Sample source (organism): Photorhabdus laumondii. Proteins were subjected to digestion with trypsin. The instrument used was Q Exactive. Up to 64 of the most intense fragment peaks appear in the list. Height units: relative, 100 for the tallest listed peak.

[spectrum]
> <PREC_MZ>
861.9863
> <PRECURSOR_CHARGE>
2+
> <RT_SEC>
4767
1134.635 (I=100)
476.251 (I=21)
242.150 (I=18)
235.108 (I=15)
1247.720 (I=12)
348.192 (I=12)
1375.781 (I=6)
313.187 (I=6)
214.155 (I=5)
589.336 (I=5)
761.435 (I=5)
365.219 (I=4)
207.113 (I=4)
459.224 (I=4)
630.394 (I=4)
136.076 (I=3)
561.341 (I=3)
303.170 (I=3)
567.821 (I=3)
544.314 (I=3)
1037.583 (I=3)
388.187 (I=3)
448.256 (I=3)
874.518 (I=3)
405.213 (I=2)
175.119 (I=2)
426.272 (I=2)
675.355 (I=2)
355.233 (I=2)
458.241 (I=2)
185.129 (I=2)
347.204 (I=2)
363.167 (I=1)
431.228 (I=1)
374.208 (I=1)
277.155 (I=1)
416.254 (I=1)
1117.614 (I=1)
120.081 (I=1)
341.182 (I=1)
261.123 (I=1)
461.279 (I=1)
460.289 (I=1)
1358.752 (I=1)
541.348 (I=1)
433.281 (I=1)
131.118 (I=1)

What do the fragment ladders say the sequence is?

Given a precursor m/z of 861.9863 and a charge of 2+, the neutral mass equals 1721.958 Da.

Start at 19.018 (water plus a proton) and follow the y series from the C-terminus:
y1 175.119: +156.101 = R
y3 347.204: +172.085 = possibly A + T
y4 460.289: +113.085 = L/I
y6 630.394: +170.105 = possibly A + V, or G + L/I
y7 761.435: +131.041 = M
y8 874.518: +113.083 = L/I
y9 1037.583: +163.065 = Y
y10 1134.635: +97.052 = P
y11 1247.720: +113.085 = L/I
y12 1375.781: +128.061 = Q
Subtract the last y ion from the whole peptide (MH+): 347.18 = residues left unassigned

With a proton (1.007) as the starting point, the b ladder from the N-terminus reads:
b2 235.108: +234.101 = possibly A + Y, or F + S, or H + P
b3 348.192: +113.084 = L/I
b4 476.251: +128.059 = Q
b5 589.336: +113.085 = L/I

The steps fix <234.101>LQLPYLM<170.105>L<172.085>R, where a mass stands for residues that they leave open. Each L may be isoleucine.

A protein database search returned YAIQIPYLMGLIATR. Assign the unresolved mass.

Gap 234.101 -> YA (234.100)
Gap 170.105 -> GL (170.106)
Gap 172.085 -> AT (172.085)
Whole peptide: calculated 1721.954 Da, measured 1721.958.

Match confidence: firm
Peak assignments: 136.076 -> Y immonium | 175.119 -> y1 | 185.129 -> AI internal | 207.113 -> a2 | 214.155 -> IQ-28 internal | 235.108 -> b2 | 242.150 -> IQ internal | 261.123 -> PY internal | 277.155 -> YL internal | 313.187 -> AIQ internal | 347.204 -> y3 | 348.192 -> b3 | 355.233 -> IQI internal | 374.208 -> IPY internal | 426.272 -> AIQI internal | 448.256 -> a4 | 458.241 -> b4-18 | 459.224 -> b4-17 | 460.289 -> y4 | 476.251 -> b4 | 561.341 -> a5 | 567.821 -> y10^2 | 589.336 -> b5 | 630.394 -> y6 | 675.355 -> PYLMGL internal | 761.435 -> y7 | 874.518 -> y8 | 1037.583 -> y9 | 1117.614 -> y10-17 | 1134.635 -> y10 | 1247.720 -> y11 | 1358.752 -> b12-18 | 1375.781 -> y12